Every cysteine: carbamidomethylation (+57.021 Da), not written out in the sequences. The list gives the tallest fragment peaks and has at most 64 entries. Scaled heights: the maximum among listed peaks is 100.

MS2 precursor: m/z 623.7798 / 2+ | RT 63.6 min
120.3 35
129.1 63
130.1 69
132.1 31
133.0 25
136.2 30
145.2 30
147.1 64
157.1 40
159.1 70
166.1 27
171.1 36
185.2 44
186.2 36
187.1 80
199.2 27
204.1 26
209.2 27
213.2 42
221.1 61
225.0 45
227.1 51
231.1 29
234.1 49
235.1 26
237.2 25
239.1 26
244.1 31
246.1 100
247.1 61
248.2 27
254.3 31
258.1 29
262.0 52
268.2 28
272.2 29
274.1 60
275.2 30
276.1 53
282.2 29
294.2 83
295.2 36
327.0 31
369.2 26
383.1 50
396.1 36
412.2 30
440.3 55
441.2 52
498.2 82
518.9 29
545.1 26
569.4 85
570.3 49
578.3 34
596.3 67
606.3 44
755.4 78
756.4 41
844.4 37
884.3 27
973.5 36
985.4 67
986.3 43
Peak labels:
569.4 → y5
294.2 → y2
498.2 → y4
755.4 → y6
159.1 → Imm-W
985.4 → y8
147.1 → y1
276.1 → y2-H2O
262.0 → b2
234.1 → a2
986.3 → y8 13C
756.4 → y6 13C
884.3 → y7
Candidates: {"TCTEWAGFFK": "99%"}
Modified residues: only the fixed ones
Elemental formula: C58H79N13O16S
Theoretical neutral mass: 1245.5488 Da
Precursor error: -3.0 ppm
Explained intensity: 28%
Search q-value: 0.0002
Observed mass: 1245.545 Da
Order not fixed by the main ion series: T1-C2, G7-F8

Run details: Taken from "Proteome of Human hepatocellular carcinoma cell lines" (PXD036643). The sample was taken from Homo sapiens. Experimental condition: run type: fraction series; strain: HCCLM3; material: cultured cells; health: hepatocellular carcinoma; medium: DMEM with 10% fetal bovine serum; extract: whole-cell lysate tryptic peptides, high-pH reversed-phase fractionated; fraction: 5. Digested with trypsin. Fragmentation was carried out by HCD, with Q Exactive HF as the instrument. Fragment masses are of low resolution, good to about 0.5 m/z.